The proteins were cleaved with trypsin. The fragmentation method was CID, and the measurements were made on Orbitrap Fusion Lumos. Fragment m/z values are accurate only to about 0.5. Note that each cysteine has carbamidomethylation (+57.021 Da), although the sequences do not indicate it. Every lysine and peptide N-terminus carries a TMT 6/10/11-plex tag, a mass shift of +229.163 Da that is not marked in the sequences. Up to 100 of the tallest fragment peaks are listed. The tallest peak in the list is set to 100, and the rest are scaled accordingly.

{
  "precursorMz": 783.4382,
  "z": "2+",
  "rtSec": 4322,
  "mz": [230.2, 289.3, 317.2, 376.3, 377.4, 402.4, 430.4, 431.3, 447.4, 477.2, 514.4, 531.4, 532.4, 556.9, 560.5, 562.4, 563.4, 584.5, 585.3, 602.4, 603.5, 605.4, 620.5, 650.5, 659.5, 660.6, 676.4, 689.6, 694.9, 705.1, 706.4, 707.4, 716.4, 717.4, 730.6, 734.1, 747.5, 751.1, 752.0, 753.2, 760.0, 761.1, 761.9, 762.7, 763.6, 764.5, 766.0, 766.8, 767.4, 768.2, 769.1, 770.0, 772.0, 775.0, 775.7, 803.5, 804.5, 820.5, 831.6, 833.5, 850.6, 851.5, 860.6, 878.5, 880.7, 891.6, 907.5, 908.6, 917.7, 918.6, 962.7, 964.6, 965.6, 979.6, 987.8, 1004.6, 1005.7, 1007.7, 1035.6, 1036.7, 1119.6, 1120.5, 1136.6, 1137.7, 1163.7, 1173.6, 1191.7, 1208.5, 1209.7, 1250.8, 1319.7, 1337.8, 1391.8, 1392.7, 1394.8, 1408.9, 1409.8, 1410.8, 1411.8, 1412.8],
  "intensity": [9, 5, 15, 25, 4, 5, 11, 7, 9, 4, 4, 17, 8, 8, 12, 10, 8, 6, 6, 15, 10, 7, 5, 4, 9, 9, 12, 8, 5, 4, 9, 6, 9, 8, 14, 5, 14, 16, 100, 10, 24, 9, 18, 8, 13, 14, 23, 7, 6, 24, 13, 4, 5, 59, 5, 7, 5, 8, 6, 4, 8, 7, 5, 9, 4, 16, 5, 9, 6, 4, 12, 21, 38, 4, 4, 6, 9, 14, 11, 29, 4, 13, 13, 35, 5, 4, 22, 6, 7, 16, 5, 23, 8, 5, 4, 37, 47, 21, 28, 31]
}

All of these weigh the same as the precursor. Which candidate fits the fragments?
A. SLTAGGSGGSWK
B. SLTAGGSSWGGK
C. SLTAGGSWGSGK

Choose A, SLTAGGSGGSWK.

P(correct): 0.99
Identified fragments:
a1	289.3
b1	317.2
y1	376.3
y1 isotope	377.4
a2	402.4
b2	430.4
b3-NH3	514.4
b3	531.4
b3 isotope	532.4
y2	562.4
b4-H2O	584.5
b4	602.4
b5	659.5
y4	706.4
b6	716.4
y5	763.6
b7	803.5
b7 isotope	804.5
y6-NH3	833.5
y6	850.6
b8	860.6
y7	907.5
b9	917.7
b9 isotope	918.6
y8	964.6
b10	1004.6
y9	1035.6
y10-NH3	1119.6
y10	1136.6